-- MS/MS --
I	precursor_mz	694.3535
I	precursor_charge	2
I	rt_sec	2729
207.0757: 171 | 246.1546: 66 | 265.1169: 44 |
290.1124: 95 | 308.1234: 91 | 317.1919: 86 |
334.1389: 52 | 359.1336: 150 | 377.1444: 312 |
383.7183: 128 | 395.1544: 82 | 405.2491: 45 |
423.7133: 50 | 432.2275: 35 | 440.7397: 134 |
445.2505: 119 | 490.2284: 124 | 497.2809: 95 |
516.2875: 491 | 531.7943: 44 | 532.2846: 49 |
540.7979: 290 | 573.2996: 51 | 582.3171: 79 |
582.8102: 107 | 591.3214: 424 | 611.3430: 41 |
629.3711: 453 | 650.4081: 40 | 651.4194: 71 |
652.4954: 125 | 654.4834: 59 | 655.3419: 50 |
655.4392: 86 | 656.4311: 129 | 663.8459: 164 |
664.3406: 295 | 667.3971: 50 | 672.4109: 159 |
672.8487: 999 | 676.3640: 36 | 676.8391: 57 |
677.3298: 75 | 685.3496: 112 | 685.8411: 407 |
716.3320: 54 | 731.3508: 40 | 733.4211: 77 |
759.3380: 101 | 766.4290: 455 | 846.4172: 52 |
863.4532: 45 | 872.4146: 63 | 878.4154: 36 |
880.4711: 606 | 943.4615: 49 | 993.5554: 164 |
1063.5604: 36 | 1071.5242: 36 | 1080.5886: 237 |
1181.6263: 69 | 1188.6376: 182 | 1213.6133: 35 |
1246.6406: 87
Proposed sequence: (carb)-YTSLNHLAQAAR 99%
Monoisotopic mass: 1386.7004 Da
Precursor mass error: -5.7 ppm
Bond coverage: 10 of 11
Measured neutral mass: 1386.692 Da
Residues the ladder does not order: A11-R12
Identified fragments: 880.4711 (y8) | 516.2875 (y5) | 766.4290 (y7) | 629.3711 (y6) | 591.3214 (y11^2) | 685.8411 (prec-NH3^2) | 377.1444 (b3-H2O) | 540.7979 (y10^2) | 1080.5886 (y10) | 207.0757 (b1) | 993.5554 (y9) | 440.7397 (y8^2) | 383.7183 (y7^2) | 490.2284 (b4-H2O) | 445.2505 (y4) | 685.3496 (prec-H2O^2) | 582.8102 (y11-NH3^2) | 759.3380 (b6) | 290.1124 (b2-H2O) | 497.2809 (y9^2) | 308.1234 (b2) | 317.1919 (y3) | 395.1544 (b3) | 582.3171 (y11-H2O^2) | 1181.6263 (y11) | 246.1546 (y2) | 943.4615 (b8) | 532.2846 (y10-NH3^2) | 863.4532 (y8-NH3) | 531.7943 (y10-H2O^2) | 1071.5242 (b9) | 1063.5604 (y10-NH3) | 432.2275 (y8-NH3^2)

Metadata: The biological material was derived from Homo sapiens. Recorded for this sample: strain: BT-474; material: cultured breast cancer cells; extract: full proteome, hydrophilic strong anion exchange fractionation; fraction: 2. The peptides result from digestion with trypsin. Which fragmentation method? HCD.